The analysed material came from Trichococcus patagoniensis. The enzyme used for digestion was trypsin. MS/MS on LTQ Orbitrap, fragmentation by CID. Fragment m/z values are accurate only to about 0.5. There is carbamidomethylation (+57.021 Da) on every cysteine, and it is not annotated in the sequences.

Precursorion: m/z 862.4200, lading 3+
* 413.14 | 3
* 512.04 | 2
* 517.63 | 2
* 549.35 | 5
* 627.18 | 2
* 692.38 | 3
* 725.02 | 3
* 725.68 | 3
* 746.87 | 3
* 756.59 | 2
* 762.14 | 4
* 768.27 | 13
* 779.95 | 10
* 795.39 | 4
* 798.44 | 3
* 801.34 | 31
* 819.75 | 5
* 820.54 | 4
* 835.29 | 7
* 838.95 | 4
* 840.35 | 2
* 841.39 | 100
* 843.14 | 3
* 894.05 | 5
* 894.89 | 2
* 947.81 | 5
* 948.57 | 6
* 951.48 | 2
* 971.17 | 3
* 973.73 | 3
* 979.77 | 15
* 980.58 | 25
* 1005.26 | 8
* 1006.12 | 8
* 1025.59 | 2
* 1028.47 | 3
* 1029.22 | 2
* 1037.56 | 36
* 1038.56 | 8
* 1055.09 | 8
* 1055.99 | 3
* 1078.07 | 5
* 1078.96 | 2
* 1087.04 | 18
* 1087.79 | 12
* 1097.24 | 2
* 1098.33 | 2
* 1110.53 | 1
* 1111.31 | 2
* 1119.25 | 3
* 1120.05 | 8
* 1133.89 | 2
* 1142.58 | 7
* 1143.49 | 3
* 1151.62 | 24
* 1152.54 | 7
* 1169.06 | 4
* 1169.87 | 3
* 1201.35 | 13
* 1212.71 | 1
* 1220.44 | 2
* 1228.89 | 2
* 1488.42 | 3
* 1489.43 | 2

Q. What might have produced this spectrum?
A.
  ALVEVDGDM[+15.9949]EKAVDYLRENGM[+15.9949]AK - very strong, 99%

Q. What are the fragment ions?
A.
  1037.56 y18++
  801.34 y21+++
  1151.62 y20++
  1087.04 y19++
  979.77 y17++
  768.27 y20+++
  1201.35 y21++
  894.05 y15++
  549.35 y9++
  413.14 b4
  627.18 b6

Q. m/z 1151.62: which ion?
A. m/z 1151.62 is y20++: the last 20 residues (EVDGDMEKAVDYLRENGMAK), charge 2+.